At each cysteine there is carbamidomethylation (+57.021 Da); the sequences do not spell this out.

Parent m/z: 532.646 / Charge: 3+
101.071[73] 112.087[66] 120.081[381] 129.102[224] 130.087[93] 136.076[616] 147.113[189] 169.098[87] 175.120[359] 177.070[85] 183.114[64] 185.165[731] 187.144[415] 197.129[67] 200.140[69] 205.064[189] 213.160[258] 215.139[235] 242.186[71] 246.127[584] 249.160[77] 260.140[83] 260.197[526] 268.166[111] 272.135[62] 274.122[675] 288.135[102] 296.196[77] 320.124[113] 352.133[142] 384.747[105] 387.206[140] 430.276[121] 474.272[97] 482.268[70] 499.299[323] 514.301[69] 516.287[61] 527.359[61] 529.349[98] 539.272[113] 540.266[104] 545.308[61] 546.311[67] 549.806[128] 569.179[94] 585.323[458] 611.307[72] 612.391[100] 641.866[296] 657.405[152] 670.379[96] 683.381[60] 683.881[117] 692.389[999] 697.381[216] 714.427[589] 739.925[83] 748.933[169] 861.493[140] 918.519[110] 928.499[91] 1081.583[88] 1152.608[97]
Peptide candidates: {"VLTLASNERIPLNR": "99%"}
Modified residues: none | Elemental formula: C69H122N22O21 | Share of listed intensity explained: 36% | Bond coverage: 8 of 13 | Protein match: Dynein axonemal heavy chain 17 (DNAH17, Q9UFH2) | Residues: 2224-2237
Matched peaks: 692.39 is y12²⁺, 185.17 is a2, 585.32 is y10²⁺, 175.12 is y1, 499.30 is y4, 641.87 is y11²⁺, 213.16 is b2, 748.93 is y13²⁺, 549.81 is y9²⁺, 683.88 is y12-NH3²⁺, 384.75 is y6²⁺, 1152.61 is y10-NH3, 1081.58 is y9-NH3, 739.93 is y13-H2O²⁺, 296.20 is b3-H2O, 482.27 is y4-NH3, 112.09 is imm. R-NH3, 272.14 is y2-NH3, 683.38 is y12-H2O²⁺

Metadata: Sample species: Homo sapiens. Sample conditions: material: ejaculated spermatozoa. Peptides were generated by digestion with trypsin. Fragmentation was done with HCD.